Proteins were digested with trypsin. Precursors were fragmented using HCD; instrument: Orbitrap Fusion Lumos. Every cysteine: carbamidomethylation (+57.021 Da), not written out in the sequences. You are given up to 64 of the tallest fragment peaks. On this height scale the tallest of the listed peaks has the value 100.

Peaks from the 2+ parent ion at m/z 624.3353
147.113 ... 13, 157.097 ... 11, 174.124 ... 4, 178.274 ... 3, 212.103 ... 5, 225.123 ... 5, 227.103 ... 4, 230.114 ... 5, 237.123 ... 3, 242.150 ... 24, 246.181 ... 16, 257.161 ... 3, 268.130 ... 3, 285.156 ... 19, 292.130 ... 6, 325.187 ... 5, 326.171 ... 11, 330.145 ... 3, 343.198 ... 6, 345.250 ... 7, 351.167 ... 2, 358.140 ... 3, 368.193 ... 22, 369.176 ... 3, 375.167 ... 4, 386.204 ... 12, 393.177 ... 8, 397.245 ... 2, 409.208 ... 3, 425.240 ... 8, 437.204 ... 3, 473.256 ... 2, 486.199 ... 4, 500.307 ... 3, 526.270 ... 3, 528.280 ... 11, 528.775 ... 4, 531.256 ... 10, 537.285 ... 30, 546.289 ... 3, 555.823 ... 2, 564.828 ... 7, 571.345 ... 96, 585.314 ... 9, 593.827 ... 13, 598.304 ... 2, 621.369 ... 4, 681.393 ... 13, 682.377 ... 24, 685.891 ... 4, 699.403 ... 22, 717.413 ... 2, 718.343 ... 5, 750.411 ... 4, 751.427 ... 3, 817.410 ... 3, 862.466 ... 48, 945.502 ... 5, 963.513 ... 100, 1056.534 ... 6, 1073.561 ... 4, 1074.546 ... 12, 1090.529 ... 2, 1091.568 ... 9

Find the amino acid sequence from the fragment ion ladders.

The uncharged mass of the precursor at m/z 624.3353 (2+) is 1246.656 Da.

Series: y; read from: C-terminus; start: water plus a proton (19.018):
y1 147.113: +128.095 = K
y2 246.181: +99.068 = V
y3 345.250: +99.069 = V
y5 571.345: +226.095 = a gap that could be E + P
y6 699.403: +128.058 = Q
y7 862.466: +163.063 = Y
y8 963.513: +101.047 = T
y9 1091.568: +128.055 = Q
Taking the last y ion from MH+ leaves 156.10 = a gap that could be R, or G + V

b ladder as read from the N-terminus, with a proton (1.007) as the base:
b 157.097: +156.090 = a gap that could be R, or G + V
b 285.156: +128.059 = Q
b 386.204: +101.048 = T

Result: <gap 156.090>QTYQ<gap 226.095>VVK, incomplete where a mass is shown.

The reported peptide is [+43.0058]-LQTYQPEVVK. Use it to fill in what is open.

[+43.0058]-L weighs 156.090, for the gap of 156.090.
PE weighs 226.095, for the gap of 226.095.
Total: 1246.656 Da calculated, 1246.656 Da from the precursor.

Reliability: very likely, 85%
Fragment ions: y1+ 147.113; b1+ 157.097; int QT-H2O 212.103; int PE 227.103; int QT 230.114; y2+ 246.181; a2+ 257.161; b2-NH3+ 268.130; b2+ 285.156; int YQ 292.130; int PEV 326.171; y3+ 345.250; b3-H2O+ 368.193; b3-NH3+ 369.176; int QTY-H2O 375.167; b3+ 386.204; int QTY 393.177; int PEVV 425.240; y8-H2O++ 473.256; b4-H2O+ 531.256; y9-H2O++ 537.285; y9++ 546.289; y5+ 571.345; y6-H2O+ 681.393; y6-NH3+ 682.377; y6+ 699.403; y7+ 862.466; y8-H2O+ 945.502; y8+ 963.513; y9-H2O+ 1073.561; y9-NH3+ 1074.546; y9+ 1091.568